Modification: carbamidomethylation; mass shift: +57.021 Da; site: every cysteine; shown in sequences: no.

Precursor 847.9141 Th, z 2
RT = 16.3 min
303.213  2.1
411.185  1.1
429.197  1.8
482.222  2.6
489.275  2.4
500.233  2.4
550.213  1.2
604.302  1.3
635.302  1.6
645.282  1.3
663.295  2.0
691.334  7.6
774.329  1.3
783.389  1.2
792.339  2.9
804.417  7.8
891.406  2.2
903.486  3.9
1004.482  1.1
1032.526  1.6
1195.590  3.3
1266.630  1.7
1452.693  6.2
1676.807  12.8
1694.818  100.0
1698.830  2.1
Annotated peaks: 303.213 [y_2], 489.275 [y_4], 604.302 [y_5], 691.334 [y_6], 804.417 [y_7], 903.486 [y_8], 1032.526 [y_9], 1195.590 [y_10], 1266.630 [y_11], 1452.693 [y_13], 783.389 [y_14²⁺], 429.197 [b_4], 500.233 [b_5], 663.295 [b_6], 792.339 [b_7], 891.406 [b_8], 1004.482 [b_9], 411.185 [b_4-H2O], 482.222 [b_5-H2O], 645.282 [b_6-H2O], 774.329 [b_7-H2O], 635.302 [a_6], 1694.818 [precursor]
Sequence: ELGEAYEVLSDADKR [99%]
PTMs: none
Formula: C72H115N19O28
Monoisotopic mass: 1693.8159 Da
Mass error: -1.3 ppm
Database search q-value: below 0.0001
Species: Akkermansia muciniphila

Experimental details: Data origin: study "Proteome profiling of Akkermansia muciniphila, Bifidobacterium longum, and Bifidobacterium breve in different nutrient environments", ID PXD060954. The origin of the sample is Akkermansia muciniphila ATCC BAA-835. Sample details: strain: ATCC BAA-835; treatment: monoculture; medium: BHI base medium; material: cell pellet; time: 24 h. Protein digestion was performed with trypsin. Measured on timsTOF Pro.